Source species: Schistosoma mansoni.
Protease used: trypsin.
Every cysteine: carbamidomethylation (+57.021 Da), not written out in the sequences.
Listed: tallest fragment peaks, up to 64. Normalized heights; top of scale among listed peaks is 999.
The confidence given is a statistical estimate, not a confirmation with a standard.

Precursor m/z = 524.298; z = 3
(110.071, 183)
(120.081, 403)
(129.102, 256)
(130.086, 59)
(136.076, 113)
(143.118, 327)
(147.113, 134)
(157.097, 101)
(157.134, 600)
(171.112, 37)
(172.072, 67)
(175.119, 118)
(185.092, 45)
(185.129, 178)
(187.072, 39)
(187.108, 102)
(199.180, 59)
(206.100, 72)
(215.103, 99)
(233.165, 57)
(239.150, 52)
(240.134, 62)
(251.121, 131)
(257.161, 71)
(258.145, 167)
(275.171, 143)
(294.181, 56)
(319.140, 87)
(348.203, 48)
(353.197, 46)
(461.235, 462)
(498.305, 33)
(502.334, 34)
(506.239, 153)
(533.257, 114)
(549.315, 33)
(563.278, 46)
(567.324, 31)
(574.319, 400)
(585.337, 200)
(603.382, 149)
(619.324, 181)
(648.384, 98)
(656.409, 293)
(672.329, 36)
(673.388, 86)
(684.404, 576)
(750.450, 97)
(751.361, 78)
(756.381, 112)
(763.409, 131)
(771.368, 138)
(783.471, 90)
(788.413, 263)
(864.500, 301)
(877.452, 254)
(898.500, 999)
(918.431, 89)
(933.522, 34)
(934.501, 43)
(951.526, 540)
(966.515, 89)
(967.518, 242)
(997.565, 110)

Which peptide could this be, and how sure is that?
LIRDSVVDVIGEQK
Posterior probability: 0.99

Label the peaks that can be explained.
129.102 y1-H2O, 130.086 y1-NH3, 147.113 y1, 199.180 a2, 257.161 y2-H2O, 258.145 y2-NH3, 275.171 y2, 461.235 y4, 498.305 b4, 567.324 b5-H2O, 574.319 y5, 585.337 b5, 656.409 a6, 673.388 y6, 684.404 b6, 783.471 b7, 788.413 y7, 898.500 b8, 997.565 b9

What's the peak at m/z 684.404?
Ion b6 is the peak at m/z 684.404: the first 6 residues (LIRDSV), charge 1+.

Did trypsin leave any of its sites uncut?
Missed after R3; count 1.